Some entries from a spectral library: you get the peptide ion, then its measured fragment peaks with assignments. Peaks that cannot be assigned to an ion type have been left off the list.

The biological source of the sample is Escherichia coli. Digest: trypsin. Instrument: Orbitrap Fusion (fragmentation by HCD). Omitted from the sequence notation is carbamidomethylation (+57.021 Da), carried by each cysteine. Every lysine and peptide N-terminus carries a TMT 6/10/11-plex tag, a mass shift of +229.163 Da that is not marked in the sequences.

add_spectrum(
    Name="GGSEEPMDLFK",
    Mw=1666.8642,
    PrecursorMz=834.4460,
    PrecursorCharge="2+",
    ions=[(287.197,11,"b1"),(344.127,10,"internal PMD"),(344.219,7,"b2"),(376.281,53,"y1"),(403.256,9,"a3"),(431.251,12,"b3"),(523.350,29,"y2"),(532.298,20,"a4"),(560.293,34,"b4"),(636.434,60,"y3"),(661.340,35,"a5"),(689.335,76,"b5"),(751.461,11,"y4"),(786.388,8,"b6"),(825.439,21,"p-H2O++"),(882.498,5,"y5"),(889.432,6,"a7"),(917.427,13,"b7"),(979.552,67,"y6"),(1014.444,5,"b8-H2O"),(1032.454,100,"b8"),(1108.595,10,"y7"),(1145.537,22,"b9"),(1292.606,18,"b10")]
)
P(correct): 0.99

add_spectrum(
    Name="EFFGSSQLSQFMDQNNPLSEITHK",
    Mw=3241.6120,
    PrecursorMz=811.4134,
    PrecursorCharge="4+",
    ions=[(120.080,41,"immonium F"),(216.097,61,"internal SQ"),(244.092,16,"internal DQ"),(359.218,24,"b1"),(376.281,92,"y1"),(506.287,51,"b2"),(513.340,66,"y2"),(577.345,45,"y8++"),(614.388,99,"y3"),(653.355,45,"b3"),(691.388,15,"y10++"),(691.889,19,"y10++ iso1"),(710.376,76,"b4"),(727.471,35,"y4"),(746.906,29,"y11-NH3++"),(779.398,32,"b5-H2O"),(797.408,64,"b5"),(856.515,30,"y5"),(866.430,30,"b6-H2O"),(884.440,38,"b6"),(943.546,56,"y6"),(984.502,22,"a7"),(994.490,19,"b7-H2O"),(1012.498,100,"b7"),(1125.583,18,"b8"),(1153.682,77,"y8")]
)
P(correct): 0.99